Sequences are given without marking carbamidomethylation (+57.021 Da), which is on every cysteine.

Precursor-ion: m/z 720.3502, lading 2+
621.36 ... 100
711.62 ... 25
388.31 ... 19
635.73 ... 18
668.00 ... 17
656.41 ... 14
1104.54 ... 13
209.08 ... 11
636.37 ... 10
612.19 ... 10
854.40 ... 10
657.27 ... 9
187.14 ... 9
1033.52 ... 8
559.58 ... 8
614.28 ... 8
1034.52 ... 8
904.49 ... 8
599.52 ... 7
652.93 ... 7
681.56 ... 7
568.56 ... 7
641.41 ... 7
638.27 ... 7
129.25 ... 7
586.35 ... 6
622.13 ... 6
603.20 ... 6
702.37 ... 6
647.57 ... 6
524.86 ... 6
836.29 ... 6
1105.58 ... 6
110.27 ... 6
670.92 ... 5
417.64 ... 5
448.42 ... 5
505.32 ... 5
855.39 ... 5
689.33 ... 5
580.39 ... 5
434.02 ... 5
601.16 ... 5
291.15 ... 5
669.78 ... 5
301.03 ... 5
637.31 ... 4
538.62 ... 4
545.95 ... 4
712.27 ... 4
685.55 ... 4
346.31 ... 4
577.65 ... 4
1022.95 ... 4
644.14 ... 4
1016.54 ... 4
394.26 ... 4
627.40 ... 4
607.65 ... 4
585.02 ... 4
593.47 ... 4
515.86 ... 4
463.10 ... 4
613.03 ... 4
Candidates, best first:
1. TPHAEGNFPTPSGK (0.99)
Bond coverage: 7 of 13
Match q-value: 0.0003
Assignments: [(621.36, "y12++"), (711.62, "precursor-H2O++"), (388.31, "y4"), (1104.54, "y11"), (854.40, "b8"), (187.14, "y2-NH3"), (1033.52, "y10"), (904.49, "y9"), (586.35, "y6"), (836.29, "b8-H2O"), (1105.58, "y11 13C"), (855.39, "b8 13C"), (689.33, "b7-H2O"), (291.15, "y3"), (1016.54, "y10-NH3")]

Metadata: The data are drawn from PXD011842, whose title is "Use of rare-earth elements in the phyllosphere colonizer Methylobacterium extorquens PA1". The material is from Methylorubrum extorquens PA1. Experimental condition: strain: PA1; material: bacterial cells. enzyme=trypsin. Acquisition details: instrument Orbitrap Fusion, fragmentation HCD. Fragment m/z values are accurate only to about 0.5.